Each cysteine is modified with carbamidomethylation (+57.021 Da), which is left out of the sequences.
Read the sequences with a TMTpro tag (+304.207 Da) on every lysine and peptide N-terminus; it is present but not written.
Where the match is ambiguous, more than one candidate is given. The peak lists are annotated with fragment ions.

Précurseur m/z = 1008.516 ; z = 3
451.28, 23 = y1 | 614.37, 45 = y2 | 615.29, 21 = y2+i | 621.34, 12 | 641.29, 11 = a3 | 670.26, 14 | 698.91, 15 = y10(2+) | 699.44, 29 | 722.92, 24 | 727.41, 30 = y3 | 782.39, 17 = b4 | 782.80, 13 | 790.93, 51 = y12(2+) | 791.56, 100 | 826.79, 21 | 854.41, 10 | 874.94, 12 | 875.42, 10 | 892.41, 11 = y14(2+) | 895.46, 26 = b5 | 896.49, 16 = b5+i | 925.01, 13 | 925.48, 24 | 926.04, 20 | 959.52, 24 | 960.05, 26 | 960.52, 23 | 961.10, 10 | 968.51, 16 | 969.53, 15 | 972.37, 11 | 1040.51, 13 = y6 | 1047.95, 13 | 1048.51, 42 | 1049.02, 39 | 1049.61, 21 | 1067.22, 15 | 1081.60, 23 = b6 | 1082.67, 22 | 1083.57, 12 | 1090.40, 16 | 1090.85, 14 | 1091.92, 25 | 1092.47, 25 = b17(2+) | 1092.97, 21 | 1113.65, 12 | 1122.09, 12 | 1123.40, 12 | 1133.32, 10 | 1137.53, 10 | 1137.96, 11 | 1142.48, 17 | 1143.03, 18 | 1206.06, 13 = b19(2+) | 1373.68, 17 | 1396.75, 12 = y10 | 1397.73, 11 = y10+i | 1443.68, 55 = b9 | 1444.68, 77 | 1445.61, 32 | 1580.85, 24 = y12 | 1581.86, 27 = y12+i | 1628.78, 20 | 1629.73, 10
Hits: {"CGFLLWCMAPSPSN(+0.98)GAELLYK": "90%"}
Monoisotopic mass: 3022.5252 Da | Intensity explained: 34% | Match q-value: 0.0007 | Protein match: Receptor expression-enhancing protein 5 (REEP5, Q00765) | Organism: Homo sapiens | Observed mass: 3022.526 Da

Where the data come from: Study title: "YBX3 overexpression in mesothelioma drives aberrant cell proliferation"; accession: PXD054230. Biological source: Homo sapiens. Sample conditions: material: cultured cells; mixed conditions: mesothelioma patient-derived cell lines 7T, 8T, 13T and healthy primary control cells. The sample was digested using trypsin. These are CID spectra acquired on Orbitrap Fusion Lumos. Low-resolution MS/MS; allow 0.5 m/z on fragment masses.